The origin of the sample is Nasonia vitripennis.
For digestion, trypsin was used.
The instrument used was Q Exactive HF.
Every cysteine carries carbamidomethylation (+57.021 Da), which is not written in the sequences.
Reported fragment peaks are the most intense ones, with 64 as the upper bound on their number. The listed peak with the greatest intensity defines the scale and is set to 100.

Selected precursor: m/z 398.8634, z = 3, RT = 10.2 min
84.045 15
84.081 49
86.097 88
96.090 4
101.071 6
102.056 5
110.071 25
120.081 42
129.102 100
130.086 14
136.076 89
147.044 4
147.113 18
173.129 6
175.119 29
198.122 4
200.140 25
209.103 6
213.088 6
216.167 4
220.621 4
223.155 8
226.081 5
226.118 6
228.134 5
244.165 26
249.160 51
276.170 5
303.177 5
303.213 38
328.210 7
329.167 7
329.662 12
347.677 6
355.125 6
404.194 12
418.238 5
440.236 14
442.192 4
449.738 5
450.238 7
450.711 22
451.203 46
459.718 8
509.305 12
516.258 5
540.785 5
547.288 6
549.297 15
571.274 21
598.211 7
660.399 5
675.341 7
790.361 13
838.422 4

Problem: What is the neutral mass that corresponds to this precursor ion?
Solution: The calculation (m/z − 1.00728) × 3 returns 1193.568 Da.

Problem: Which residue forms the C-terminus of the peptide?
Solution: That is arginine (R).

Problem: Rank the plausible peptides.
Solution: YIQDQEDKR
Confidence: 0.99

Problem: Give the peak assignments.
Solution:
- 84.045: imm(E-H2O)
- 84.081: imm(K-NH3)
- 86.097: imm(L/I)
- 101.071: imm(Q)
- 102.056: imm(E)
- 136.076: imm(Y)
- 175.119: y1
- 249.160: a2
- 303.213: y2
- 329.167: y5-H2O++
- 329.662: y5-NH3++
- 418.238: y3
- 450.711: y7-H2O++
- 451.203: y7-NH3++
- 459.718: y7++
- 516.258: y8++
- 547.288: y4
- 675.341: y5
- 790.361: y6

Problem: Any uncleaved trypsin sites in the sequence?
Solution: 1, after K8.